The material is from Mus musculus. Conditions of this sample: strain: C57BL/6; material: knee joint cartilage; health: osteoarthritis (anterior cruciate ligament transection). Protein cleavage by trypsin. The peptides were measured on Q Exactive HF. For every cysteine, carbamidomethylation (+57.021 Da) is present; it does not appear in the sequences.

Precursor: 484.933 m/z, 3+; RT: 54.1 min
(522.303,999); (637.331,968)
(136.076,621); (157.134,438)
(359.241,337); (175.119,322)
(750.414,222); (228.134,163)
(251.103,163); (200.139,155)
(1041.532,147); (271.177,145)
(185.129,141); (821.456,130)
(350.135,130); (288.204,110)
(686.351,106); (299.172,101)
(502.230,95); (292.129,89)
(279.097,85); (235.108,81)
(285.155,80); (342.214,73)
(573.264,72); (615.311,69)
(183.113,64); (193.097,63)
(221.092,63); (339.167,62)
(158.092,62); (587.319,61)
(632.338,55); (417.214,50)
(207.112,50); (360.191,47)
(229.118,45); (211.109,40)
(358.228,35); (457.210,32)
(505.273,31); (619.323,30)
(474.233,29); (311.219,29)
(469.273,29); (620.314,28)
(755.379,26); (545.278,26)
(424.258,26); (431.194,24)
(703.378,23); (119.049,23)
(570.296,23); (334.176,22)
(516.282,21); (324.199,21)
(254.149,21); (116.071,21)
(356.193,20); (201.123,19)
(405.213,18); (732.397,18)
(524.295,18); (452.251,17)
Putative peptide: ALNLGYALDYALR, probability 99%
Modified residues: none; Molecular formula: C67H105N17O19; Explained intensity: 88%; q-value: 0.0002; Species: Mus musculus; Measured neutral mass: 1451.777 Da; Residues whose order the peaks leave open: A1-L2
Fragment matches:
136.076 → immonium Y
157.134 → a2
158.092 → y1-NH3
175.119 → y1
185.129 → b2
193.097 → GY-CO internal
200.139 → LN-CO internal
201.123 → LD-CO internal
207.112 → YA-CO internal
221.092 → GY internal
228.134 → LN internal
229.118 → LD internal
235.108 → YA internal
251.103 → DY-CO internal
271.177 → a3
279.097 → DY internal
285.155 → NLG internal
288.204 → y2
292.129 → GYA internal
299.172 → b3
334.176 → LGY internal
342.214 → y3-NH3
350.135 → DYA internal
359.241 → y3
405.213 → LGYA internal
452.251 → b5-NH3
469.273 → b5
505.273 → y4-NH3
522.303 → y4
615.311 → b6-NH3
619.323 → y5-H2O
632.338 → b6
637.331 → y5
686.351 → b7-NH3
703.378 → b7
732.397 → y6-H2O
750.414 → y6
821.456 → y7
1041.532 → y9